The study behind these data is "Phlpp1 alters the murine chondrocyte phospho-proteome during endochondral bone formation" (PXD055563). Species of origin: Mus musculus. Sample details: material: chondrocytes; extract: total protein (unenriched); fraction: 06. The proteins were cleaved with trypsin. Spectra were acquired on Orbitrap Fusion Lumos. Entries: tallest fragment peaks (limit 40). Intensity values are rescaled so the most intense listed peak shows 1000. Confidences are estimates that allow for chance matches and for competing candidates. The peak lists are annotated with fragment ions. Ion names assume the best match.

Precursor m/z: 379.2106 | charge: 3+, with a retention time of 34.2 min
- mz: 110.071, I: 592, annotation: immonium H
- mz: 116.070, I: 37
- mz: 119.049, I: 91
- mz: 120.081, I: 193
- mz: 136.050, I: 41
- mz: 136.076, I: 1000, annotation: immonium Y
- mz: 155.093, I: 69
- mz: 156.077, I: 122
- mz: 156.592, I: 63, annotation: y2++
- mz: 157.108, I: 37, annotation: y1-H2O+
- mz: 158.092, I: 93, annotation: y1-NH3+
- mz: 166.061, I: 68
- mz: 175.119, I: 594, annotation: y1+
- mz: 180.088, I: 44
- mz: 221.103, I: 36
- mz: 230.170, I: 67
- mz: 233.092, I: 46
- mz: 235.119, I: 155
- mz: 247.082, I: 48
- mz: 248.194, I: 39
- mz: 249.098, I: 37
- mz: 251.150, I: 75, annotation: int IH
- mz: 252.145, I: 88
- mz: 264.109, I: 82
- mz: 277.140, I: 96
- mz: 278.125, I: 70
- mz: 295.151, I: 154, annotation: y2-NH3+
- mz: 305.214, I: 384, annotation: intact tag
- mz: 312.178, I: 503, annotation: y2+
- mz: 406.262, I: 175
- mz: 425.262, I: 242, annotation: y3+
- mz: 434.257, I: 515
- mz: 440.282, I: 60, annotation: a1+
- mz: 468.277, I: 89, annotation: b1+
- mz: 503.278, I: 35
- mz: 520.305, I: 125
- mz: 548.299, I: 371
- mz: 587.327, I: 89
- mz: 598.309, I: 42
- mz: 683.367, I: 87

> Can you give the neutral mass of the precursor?
M = (m/z − 1.00728) × 3 = 1134.610 Da.

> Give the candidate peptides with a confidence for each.
(tmtpro)-YEGGIHR (0.85)

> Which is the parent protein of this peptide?
Peptide chain release factor 1, mitochondrial (Mtrf1, Q8K126), residues 254 to 260.

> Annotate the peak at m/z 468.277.
mz=468.277; ion=b1+; description=the first residue (Y), charge 1+

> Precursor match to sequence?
The theoretical m/z is 379.2108, which gives an error of -0.6 ppm.

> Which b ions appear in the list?
b1.